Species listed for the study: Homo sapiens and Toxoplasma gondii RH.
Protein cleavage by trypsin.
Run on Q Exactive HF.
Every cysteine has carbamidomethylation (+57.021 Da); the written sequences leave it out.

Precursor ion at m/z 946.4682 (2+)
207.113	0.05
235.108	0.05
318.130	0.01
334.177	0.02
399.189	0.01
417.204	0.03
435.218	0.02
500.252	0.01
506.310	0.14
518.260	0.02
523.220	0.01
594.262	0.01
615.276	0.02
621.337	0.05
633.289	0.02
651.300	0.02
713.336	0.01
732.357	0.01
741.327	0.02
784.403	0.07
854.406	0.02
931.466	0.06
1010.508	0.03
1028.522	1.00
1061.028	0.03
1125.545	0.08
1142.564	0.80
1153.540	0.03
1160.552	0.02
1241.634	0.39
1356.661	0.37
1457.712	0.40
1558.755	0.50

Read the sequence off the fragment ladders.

The precursor ion at m/z 946.4682 carries charge 2+, so its neutral mass is 1890.922 Da.

y series from the C-terminal end, starting value H2O + H+ (19.018):
y? 506.310: +487.292 = residues left unassigned
y? 621.337: +115.027 = D
y? 784.403: +163.066 = Y
y? 931.466: +147.063 = F
y? 1028.522: +97.056 = P
y? 1142.564: +114.042 = N
y? 1241.634: +99.070 = V
y? 1356.661: +115.027 = D
y? 1457.712: +101.051 = T
y? 1558.755: +101.043 = T
Step from the last y ion to MH+: 333.17 = residues left unassigned

b ions, from the N-terminus, starting at a proton (1.007):
b2 235.108: +234.101 = perhaps A + Y, or F + S, or H + P (order unknown)
b3 334.177: +99.069 = V
b? 651.300: +317.123 = perhaps M + W (order unknown)

Result: (234.101 Da)VTTDVNPFYD(487.292 Da), incomplete where a mass is shown.

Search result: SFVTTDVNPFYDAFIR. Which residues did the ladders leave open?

Gap 234.101 -> SF (234.100)
Gap 487.292 -> AFIR (487.291)
Whole peptide: calculated 1890.915 Da, measured 1890.922.

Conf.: near certain
Ions assigned:
207.113: a2
235.108: b2
318.130: TTD internal
334.177: b3
506.310: y4
518.260: b5-H2O
523.220: PFYD internal
621.337: y5
633.289: b6-H2O
651.300: b6
732.357: b7-H2O
741.327: PFYDAF internal
784.403: y6
931.466: y7
1010.508: y8-H2O
1028.522: y8
1125.545: y9-NH3
1142.564: y9
1241.634: y10
1356.661: y11
1457.712: y12
1558.755: y13